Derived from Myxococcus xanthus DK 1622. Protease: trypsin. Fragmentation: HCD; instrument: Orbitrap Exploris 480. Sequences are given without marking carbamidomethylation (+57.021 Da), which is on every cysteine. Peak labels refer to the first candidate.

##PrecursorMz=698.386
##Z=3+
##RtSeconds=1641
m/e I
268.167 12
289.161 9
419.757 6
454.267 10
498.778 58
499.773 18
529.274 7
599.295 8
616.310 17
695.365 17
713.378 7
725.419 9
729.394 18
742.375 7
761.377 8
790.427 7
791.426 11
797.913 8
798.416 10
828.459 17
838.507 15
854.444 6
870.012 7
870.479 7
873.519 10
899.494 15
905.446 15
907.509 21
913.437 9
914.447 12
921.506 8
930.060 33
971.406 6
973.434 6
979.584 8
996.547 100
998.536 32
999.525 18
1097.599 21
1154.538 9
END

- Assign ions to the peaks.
  529.274 [y5], 616.310 [y6], 729.394 [y7], 828.459 [y8], 899.494 [y9], 996.547 [y10], 498.778 [y10²⁺], 797.913 [y15²⁺], 725.419 [b7], 838.507 [b8], 419.757 [b8²⁺], 998.536 [b9], 499.773 [b9²⁺], 1097.599 [b10], 268.167 [internal-VPA], 798.416 [y15²⁺ M+1]

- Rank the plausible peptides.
  SVAKLPELCVPAVISSHSAK [very strong, 99%]

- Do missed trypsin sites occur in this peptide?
  Yes: after K4 (1 in all).